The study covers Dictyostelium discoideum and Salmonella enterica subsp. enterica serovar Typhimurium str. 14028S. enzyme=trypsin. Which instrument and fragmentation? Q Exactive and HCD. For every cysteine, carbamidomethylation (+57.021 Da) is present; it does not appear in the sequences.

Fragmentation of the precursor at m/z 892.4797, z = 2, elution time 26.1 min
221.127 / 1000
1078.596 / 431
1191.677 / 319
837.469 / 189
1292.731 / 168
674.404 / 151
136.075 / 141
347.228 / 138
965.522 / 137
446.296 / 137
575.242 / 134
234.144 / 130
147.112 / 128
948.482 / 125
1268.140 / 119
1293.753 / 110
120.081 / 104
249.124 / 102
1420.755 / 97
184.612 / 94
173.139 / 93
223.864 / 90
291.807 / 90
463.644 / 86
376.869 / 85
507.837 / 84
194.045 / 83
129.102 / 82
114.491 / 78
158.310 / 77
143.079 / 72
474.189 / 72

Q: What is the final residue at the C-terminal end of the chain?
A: The residue is lysine (K).

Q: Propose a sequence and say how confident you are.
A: TFDGATILQYLDVLSK
Confidence: firm, 99%

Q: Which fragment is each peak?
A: {"imm. F": 120.08, "y1-18": 129.10, "imm. Y": 136.08, "y1": 147.11, "a2": 221.13, "y2": 234.14, "b2": 249.12, "y3": 347.23, "y4": 446.30, "b5-18": 474.19, "b6-18": 575.24, "y6": 674.40, "y7": 837.47, "y8": 965.52, "y9": 1078.60, "y10": 1191.68, "y11": 1292.73}

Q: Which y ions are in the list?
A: y1, y2, y3, y4, y6, y7, y8, y9, y10 and y11.

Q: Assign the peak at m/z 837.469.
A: m/z 837.469, ion y7, the last 7 residues (YLDVLSK), charge 1+.

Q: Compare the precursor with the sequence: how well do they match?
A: The calculated value is m/z 892.4775, and the resulting error is +2.5 ppm.

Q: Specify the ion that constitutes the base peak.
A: That peak, m/z 221.127, is a2: the first 2 residues (TF), charge 1+, minus CO.